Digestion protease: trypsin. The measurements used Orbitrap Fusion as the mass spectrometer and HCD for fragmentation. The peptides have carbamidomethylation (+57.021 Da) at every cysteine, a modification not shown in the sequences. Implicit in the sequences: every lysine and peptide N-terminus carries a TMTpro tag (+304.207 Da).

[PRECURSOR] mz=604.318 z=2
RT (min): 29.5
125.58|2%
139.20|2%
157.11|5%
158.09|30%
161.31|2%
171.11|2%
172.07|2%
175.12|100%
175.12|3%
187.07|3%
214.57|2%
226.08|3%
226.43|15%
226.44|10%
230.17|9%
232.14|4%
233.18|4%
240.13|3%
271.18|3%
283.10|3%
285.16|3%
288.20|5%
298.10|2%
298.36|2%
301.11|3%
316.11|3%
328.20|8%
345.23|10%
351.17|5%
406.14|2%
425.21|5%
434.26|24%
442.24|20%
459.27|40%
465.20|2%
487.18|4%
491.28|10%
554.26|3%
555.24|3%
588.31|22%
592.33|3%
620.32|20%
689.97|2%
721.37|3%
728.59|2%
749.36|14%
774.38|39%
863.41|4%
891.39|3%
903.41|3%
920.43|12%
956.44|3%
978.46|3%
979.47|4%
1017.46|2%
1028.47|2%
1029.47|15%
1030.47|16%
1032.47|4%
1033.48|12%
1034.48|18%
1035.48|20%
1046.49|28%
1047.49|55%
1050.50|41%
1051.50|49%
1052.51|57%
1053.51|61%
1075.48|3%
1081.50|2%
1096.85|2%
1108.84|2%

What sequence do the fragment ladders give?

The precursor's neutral mass is 1206.621 Da, given m/z 604.318 and charge 2+.

Take water plus a proton (19.018) as the start and read the y series from the C-terminus:
y1 175.12: +156.10 = R
y2 288.20: +113.08 = L/I
y3 345.23: +57.03 = G
y4 459.27: +114.04 = N
y5 588.31: +129.04 = E
y 774.38: +186.07 = a gap that may be W, or A + D, or E + G (this step gives no order)
Last y ion to whole peptide (MH+): 433.25 = E with the terminal +304.21

Beginning at a proton (1.007), read the b ions from the N-terminus:
b1 434.26: +433.25 = E with the terminal +304.21
b2 491.28: +57.02 = G
b3 620.32: +129.04 = E
b4 749.36: +129.04 = E
b5 863.41: +114.05 = N
b6 920.43: +57.02 = G
Going from the last b ion to the whole peptide (MH+ minus water): 269.19 = a gap that may be L/I + R (this step gives no order)

Peptide match EGEENGLR; calc. mass 1206.617 Da. Caveat: nothing in these steps tells L from I.

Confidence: secure
Matched peaks: {"175.12": "y1", "459.27": "y4", "774.38": "y7", "158.09": "y1-17", "434.26": "b1", "588.31": "y5", "442.24": "y4-17", "620.32": "b3", "749.36": "b4", "920.43": "b6", "345.23": "y3", "491.28": "b2", "328.20": "y3-17", "288.20": "y2", "157.11": "y1-18", "863.41": "b5", "316.11": "int(GEE)", "301.11": "int(ENG)", "592.33": "a3", "187.07": "int(GE)", "285.16": "int(NGL)", "721.37": "a4", "271.18": "y2-17", "283.10": "int(ENG-18)", "172.07": "int(NG)", "171.11": "int(GL)", "298.10": "int(GEE-18)"}